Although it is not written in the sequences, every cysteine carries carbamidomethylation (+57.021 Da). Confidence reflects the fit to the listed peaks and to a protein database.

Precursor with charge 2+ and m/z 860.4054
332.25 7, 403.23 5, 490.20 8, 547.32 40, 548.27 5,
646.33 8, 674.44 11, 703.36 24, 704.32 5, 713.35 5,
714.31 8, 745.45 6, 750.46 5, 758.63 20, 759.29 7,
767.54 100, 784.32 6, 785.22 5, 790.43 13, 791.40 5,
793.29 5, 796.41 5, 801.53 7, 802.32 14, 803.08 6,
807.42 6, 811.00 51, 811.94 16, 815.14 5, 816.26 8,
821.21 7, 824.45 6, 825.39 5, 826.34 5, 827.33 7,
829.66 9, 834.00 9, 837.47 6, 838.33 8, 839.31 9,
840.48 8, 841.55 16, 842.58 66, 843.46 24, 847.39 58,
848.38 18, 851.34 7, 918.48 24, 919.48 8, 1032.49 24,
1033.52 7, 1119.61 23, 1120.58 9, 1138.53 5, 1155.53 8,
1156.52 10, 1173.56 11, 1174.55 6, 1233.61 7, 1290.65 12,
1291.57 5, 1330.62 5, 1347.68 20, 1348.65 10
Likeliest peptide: VSWGGNSNAGSGVGSAGGAK (confidence 0.99)
Modified residues: none
Calculated mass: 1718.7972 Da
Mass error: -0.6 ppm
Share of listed intensity explained: 65%
From protein: WW domain-containing protein (CHLRE_10g444450v5, A0A2K3DAQ3)
Protein positions: 412-431
Taxon: Chlamydomonas reinhardtii
Order not fixed by the main ion series: G17-K20
Fragment matches: 332.25 (y4); 403.23 (y5); 490.20 (y6); 547.32 (y7); 548.27 (y7 iso1); 646.33 (y8); 674.44 (y17^2+); 703.36 (y9); 704.32 (y9 iso1); 767.54 (y18^2+); 784.32 (b8-H2O); 790.43 (y10); 791.40 (y10 iso1); 802.32 (b8); 811.00 (y19^2+); 847.39 (y11); 848.38 (y11 iso1); 918.48 (y12); 919.48 (y12 iso1); 1032.49 (y13); 1033.52 (y13 iso1); 1119.61 (y14); 1120.58 (y14 iso1); 1155.53 (b13-H2O); 1156.52 (b13-NH3); 1173.56 (b13); 1174.55 (b13 iso1); 1233.61 (y15); 1290.65 (y16); 1291.57 (y16 iso1); 1330.62 (y17-NH3); 1347.68 (y17); 1348.65 (y17 iso1)

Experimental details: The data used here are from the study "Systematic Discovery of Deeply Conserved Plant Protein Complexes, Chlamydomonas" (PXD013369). The sample material stems from Chlamydomonas reinhardtii. Conditions of this sample: run type: fraction series; material: whole cells; fraction: 50. Enzyme used for proteolysis: trypsin. Note that fragmentation was by CID. Low-resolution MS/MS; allow 0.5 m/z on fragment masses.